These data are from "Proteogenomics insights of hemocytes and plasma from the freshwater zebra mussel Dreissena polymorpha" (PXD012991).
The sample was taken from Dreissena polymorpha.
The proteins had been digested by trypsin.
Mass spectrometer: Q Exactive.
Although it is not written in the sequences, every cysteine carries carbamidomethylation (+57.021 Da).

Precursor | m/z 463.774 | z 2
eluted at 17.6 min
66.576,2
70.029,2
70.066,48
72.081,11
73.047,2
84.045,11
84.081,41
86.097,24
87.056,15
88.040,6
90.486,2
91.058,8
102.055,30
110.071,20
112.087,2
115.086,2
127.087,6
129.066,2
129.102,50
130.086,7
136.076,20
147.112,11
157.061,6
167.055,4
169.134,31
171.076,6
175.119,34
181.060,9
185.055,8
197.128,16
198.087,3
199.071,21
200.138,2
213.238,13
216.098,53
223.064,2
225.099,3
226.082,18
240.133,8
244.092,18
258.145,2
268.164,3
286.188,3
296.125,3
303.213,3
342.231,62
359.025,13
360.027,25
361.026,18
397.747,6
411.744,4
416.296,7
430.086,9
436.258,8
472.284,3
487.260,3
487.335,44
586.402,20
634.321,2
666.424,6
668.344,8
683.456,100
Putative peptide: NEPVAIKR
Certainty: 0.99
Not ruled out: -
Chemical formula: C40H71N13O12
Bond coverage: 6 of 7
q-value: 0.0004
Taxon: Dreissena polymorpha
Measured neutral mass: 925.533 Da
Annotated peaks:
70.066 → imm. P
72.081 → imm. V
84.045 → imm. E-H2O
84.081 → imm. K-NH3
86.097 → imm. L/I
87.056 → a1
102.055 → imm. E
112.087 → imm. R-NH3
169.134 → int(PV-CO)
175.119 → y1
197.128 → int(PV)
216.098 → a2
226.082 → b2-H2O
244.092 → b2
268.164 → int(PVA)
286.188 → y2-NH3
303.213 → y2
342.231 → y6++
397.747 → y7-H2O++
416.296 → y3
487.335 → y4
586.402 → y5
666.424 → y6-NH3
683.456 → y6